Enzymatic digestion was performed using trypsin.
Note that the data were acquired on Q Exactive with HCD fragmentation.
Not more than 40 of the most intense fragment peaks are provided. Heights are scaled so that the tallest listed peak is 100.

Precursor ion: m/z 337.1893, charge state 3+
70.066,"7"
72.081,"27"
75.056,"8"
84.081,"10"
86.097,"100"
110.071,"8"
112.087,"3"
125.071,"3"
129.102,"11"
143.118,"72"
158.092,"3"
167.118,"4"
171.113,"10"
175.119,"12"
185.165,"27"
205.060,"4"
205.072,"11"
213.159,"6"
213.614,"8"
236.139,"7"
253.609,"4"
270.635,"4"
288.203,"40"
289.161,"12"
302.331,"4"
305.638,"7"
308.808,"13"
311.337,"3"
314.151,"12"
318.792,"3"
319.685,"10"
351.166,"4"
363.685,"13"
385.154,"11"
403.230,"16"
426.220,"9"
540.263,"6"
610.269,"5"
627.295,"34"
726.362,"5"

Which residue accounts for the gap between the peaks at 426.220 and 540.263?
With a residue mass of 114.043, asparagine (N) matches the gap of 114.043.

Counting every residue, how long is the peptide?
Number of residues: 10.

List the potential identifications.
* GIIVSNHGGR (confidence 99%)

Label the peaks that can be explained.
* 72.081 = Imm-V
* 86.097 = Imm-L/I
* 110.071 = Imm-H
* 112.087 = Imm-R-NH3
* 143.118 = a2
* 158.092 = y1-NH3
* 171.113 = b2
* 175.119 = y1
* 185.165 = internal IV-CO
* 213.159 = internal IV
* 213.614 = y4^2
* 270.635 = y5^2
* 289.161 = y3
* 305.638 = y6-NH3^2
* 314.151 = y6^2
* 363.685 = y7^2
* 426.220 = y4
* 540.263 = y5
* 610.269 = y6-NH3
* 627.295 = y6
* 726.362 = y7

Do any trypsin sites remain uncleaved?
Zero.

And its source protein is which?
2-Hydroxyacid oxidase 2 (Hao2, Q9NYQ2), residues 242 to 251.

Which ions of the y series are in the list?
y1, y3, y4, y5, y6 and y7.

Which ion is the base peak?
The peak at m/z 86.097 comes from Imm-L/I, that is, the immonium ion of leucine or isoleucine.